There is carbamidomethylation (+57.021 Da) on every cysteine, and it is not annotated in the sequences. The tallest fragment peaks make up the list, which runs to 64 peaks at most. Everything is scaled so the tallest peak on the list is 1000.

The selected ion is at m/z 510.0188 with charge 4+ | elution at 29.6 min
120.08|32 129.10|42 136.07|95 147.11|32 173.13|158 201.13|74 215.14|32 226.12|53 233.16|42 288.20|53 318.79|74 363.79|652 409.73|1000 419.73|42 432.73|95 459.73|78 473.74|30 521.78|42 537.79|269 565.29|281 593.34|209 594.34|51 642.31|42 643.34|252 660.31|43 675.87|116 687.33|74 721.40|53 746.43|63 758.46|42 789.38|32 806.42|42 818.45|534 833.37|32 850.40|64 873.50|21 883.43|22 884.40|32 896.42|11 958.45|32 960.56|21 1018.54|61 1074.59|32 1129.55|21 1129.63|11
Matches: {"KVSEENYINSIKEEINK": "90%"}
PTMs: none | Chemical formula: C88H145N23O32 | Theoretical neutral mass: 2036.0426 Da | Error: +1.7 ppm | Cleavages seen: 5 of 16 | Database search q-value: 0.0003 | From protein: 5-methyltetrahydropteroyltriglutamate--homocysteine S-methyltransferase (CEY00_Acc23028, A0A2R6Q478) | Protein's organism: Actinidia chinensis
Peak assignments:
147.11,y1
873.50,y7
1074.59,y9
537.79,y9^2
594.34,y10^2
675.87,y11^2
687.33,b6
850.40,b7
129.10,y1-H2O
833.37,b7-NH3
473.74,b8-NH3^2
136.07,Imm-Y

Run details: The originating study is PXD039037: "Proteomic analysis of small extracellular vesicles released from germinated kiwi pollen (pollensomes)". Material from Actinidia chinensis was analysed. Sample conditions: material: extracellular vesicles from pollen; treatment: germinated pollen; medium: germination medium (10% sucrose, boric acid, calcium nitrate). Proteins were subjected to digestion with trypsin. The instrument in this experiment was TripleTOF 6600.